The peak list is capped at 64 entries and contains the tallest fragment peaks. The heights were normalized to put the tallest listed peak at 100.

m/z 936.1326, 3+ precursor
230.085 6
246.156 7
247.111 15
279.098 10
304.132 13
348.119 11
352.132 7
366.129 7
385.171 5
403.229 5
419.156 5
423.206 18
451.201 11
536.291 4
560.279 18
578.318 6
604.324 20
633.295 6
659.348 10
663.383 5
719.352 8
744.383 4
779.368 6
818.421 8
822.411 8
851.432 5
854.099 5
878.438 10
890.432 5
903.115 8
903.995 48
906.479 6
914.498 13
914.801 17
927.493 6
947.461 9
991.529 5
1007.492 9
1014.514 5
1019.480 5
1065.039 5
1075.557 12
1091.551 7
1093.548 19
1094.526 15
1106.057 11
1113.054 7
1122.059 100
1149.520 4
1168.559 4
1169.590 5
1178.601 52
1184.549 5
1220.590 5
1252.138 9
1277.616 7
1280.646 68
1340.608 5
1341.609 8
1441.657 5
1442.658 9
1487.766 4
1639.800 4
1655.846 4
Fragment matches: none
Assignment: none found
Precursor neutral mass: 2805.376 Da

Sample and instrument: The protease here was trypsin. Spectra were acquired by HCD fragmentation; the instrument was Q Exactive HF.